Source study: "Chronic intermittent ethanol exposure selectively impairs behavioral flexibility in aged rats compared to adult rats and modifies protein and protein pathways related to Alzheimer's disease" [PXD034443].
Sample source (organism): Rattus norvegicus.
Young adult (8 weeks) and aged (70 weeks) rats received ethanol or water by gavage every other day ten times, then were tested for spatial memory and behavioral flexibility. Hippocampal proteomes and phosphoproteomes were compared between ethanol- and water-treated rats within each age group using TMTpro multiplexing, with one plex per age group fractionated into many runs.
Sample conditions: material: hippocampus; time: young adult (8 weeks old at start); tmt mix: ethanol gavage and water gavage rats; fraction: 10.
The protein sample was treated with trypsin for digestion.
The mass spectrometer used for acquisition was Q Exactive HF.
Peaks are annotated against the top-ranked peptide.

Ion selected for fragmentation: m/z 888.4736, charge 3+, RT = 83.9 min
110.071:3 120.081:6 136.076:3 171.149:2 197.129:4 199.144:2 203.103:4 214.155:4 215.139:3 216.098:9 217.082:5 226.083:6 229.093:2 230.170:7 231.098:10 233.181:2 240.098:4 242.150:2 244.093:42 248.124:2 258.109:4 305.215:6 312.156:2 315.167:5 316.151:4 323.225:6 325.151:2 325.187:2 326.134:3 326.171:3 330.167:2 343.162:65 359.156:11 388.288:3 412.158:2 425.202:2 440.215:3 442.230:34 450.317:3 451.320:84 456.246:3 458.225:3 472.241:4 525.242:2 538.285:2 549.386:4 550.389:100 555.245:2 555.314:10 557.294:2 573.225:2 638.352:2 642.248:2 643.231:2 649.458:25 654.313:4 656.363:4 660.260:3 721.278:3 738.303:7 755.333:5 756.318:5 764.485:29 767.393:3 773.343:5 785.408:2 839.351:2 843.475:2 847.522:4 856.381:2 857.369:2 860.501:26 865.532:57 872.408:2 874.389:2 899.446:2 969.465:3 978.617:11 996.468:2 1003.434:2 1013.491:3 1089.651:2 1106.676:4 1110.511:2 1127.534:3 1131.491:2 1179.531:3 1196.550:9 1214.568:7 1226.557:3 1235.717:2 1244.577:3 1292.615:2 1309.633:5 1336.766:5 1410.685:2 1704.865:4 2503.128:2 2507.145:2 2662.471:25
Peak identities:
451.320: y1 +K(+304.21)
550.389: y2 +V
649.458: y3 +V
764.485: y4 +D
865.532: y5 +T
978.617: y6 +I
1106.676: y7 +Q
1235.717: y8 +E
1336.766: y9 +T
244.093: b2 +NE
343.162: b3 +V
442.230: b4 +V
555.314: b5 +I
656.363: b6 +T
785.408: b7 +E
899.446: b8 +N
1013.491: b9 +N
1127.534: b10 +N
1214.568: b11 +S
847.522: y5-H2O
1089.651: y7-NH3
226.083: b2-H2O
325.151: b3-H2O
326.134: b3-NH3
425.202: b4-NH3
538.285: b5-NH3
638.352: b6-H2O
767.393: b7-H2O
996.468: b9-NH3
1110.511: b10-NH3
1196.550: b11-H2O
1309.633: b12-H2O
1410.685: b13-H2O
216.098: a2
315.167: a3
171.149: int. VV-CO
197.129: int. IT-H2O
199.144: int. VV
203.103: int. TE-CO
214.155: int. QI-CO
215.139: int. IT
217.082: int. TD
229.093: int. NN
231.098: int. TE
240.098: int. EQ-H2O
242.150: int. QI
258.109: int. EQ
312.156: int. ITD-H2O
316.151: int. TDV
330.167: int. ITD
359.156: int. TEQ
458.225: int. ITEN
472.241: int. ITEQ
305.215: whole tag
Call: NEVVITENNNSITEQITDVVK(+304.21)
Estimated confidence: 0.99
Chemical formula: C107[13C]7H192N28[15N]2O42; Precursor mass error: +0.1 ppm; Intensity explained: 77%; Bonds covered: 19 of 20; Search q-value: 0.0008; Protein match: Roundabout guidance receptor 2 (Robo2, A0ABK0LCL0); Residues: 837-857; Protein's organism: Rattus norvegicus; Order not shown by the fragments: N1-E2